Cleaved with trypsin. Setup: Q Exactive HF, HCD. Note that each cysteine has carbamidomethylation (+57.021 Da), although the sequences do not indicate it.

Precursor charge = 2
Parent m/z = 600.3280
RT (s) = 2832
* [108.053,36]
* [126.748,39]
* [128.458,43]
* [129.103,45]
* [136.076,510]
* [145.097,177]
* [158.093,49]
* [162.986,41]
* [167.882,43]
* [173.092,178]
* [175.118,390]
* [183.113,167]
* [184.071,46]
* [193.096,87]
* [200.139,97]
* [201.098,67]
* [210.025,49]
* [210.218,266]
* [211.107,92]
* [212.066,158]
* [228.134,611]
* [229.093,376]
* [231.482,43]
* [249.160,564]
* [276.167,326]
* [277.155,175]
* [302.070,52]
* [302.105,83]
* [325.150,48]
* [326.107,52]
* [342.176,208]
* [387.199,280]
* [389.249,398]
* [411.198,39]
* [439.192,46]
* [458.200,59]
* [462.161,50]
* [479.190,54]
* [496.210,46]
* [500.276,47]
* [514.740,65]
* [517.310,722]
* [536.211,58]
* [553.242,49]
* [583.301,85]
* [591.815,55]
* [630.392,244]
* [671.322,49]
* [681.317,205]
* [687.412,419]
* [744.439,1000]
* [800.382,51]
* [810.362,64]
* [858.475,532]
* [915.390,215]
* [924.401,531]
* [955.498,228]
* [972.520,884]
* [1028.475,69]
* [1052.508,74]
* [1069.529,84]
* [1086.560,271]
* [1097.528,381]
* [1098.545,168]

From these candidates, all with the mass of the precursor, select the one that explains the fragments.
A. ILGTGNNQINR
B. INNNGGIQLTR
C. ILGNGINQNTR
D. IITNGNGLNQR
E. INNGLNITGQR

Pick B, INNNGGIQLTR. b and y ions matched to peaks: 2 for A, 12 for B, 3 for C, 2 for D and 6 for E.

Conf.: firm, 99%
Ions assigned: 175.118 [y1], 276.167 [y2], 389.249 [y3], 517.310 [y4], 630.392 [y5], 687.412 [y6], 744.439 [y7], 858.475 [y8], 972.520 [y9], 1086.560 [y10], 228.134 [b2], 342.176 [b3], 158.093 [y1-NH3], 500.276 [y4-NH3], 955.498 [y9-NH3], 1069.529 [y10-NH3], 211.107 [b2-NH3], 325.150 [b3-NH3], 439.192 [b4-NH3], 496.210 [b5-NH3], 200.139 [a2], 591.815 [precursor-NH3 2+], 201.098 [internal-NN-CO], 229.093 [internal-NN]
Further peaks fit a co-eluting peptide: TAIDEFHPDR, 2+, precursor 600.79. Ions: 173.092 [b2], 387.199 [y3], 671.322 [y5], 915.390 [y7], 1028.475 [y8]